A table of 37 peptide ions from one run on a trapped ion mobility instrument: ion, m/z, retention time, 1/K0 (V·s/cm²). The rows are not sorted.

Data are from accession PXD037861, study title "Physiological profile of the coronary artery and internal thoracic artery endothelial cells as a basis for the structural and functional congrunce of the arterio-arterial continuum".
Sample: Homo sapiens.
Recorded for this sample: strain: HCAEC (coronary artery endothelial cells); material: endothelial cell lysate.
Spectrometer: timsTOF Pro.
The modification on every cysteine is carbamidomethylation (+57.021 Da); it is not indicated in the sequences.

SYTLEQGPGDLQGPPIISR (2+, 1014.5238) RT 28.7 min; 1/K0 = 1.208
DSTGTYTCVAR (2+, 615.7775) RT 11.1 min; 1/K0 = 0.944
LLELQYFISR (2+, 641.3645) RT 36.7 min; 1/K0 = 0.971
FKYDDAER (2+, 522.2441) RT 9.5 min; 1/K0 = 0.886
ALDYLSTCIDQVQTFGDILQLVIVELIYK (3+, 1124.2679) RT 48.5 min; 1/K0 = 1.267
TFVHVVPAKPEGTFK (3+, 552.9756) RT 17.6 min; 1/K0 = 0.890
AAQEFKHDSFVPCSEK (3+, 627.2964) RT 13.8 min; 1/K0 = 0.885
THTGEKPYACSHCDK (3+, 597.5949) RT 6.0 min; 1/K0 = 0.859
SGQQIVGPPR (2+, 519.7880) RT 11.4 min; 1/K0 = 0.853
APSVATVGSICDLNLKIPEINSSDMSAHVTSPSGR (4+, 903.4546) RT 34.4 min; 1/K0 = 1.125
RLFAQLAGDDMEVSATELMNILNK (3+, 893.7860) RT 45.7 min; 1/K0 = 1.016
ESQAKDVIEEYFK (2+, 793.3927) RT 27.5 min; 1/K0 = 1.074
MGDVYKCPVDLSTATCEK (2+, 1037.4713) RT 20.9 min; 1/K0 = 1.195
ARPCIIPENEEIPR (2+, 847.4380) RT 20.2 min; 1/K0 = 1.098
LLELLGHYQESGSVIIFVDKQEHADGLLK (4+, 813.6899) RT 37.4 min; 1/K0 = 1.063
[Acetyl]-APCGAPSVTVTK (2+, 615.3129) RT 16.0 min; 1/K0 = 0.938
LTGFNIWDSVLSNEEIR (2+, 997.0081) RT 42.2 min; 1/K0 = 1.193
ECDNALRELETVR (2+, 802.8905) RT 22.9 min; 1/K0 = 1.101
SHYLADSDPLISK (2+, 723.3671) RT 18.4 min; 1/K0 = 1.044
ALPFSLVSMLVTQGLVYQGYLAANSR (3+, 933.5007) RT 47.5 min; 1/K0 = 1.162
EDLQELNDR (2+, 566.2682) RT 13.1 min; 1/K0 = 0.914
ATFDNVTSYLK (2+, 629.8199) RT 26.7 min; 1/K0 = 0.970
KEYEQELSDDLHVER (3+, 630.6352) RT 18.9 min; 1/K0 = 0.927
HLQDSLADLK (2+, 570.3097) RT 16.8 min; 1/K0 = 0.958
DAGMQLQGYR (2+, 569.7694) RT 15.9 min; 1/K0 = 0.882
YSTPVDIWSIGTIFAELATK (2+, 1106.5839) RT 47.4 min; 1/K0 = 1.269
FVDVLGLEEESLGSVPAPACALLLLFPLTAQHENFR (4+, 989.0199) RT 47.3 min; 1/K0 = 1.253
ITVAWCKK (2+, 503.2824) RT 14.0 min; 1/K0 = 0.890
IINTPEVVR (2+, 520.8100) RT 16.5 min; 1/K0 = 0.865
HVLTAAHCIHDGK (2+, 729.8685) RT 7.6 min; 1/K0 = 1.055
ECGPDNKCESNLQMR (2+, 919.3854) RT 10.6 min; 1/K0 = 1.113
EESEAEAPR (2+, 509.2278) RT 6.9 min; 1/K0 = 0.857
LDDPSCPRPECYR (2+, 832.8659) RT 12.3 min; 1/K0 = 1.083
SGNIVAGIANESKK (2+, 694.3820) RT 14.6 min; 1/K0 = 1.052
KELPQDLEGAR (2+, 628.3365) RT 8.1 min; 1/K0 = 0.957
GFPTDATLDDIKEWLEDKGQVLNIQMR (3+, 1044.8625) RT 45.5 min; 1/K0 = 1.177
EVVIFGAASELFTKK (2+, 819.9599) RT 35.0 min; 1/K0 = 1.184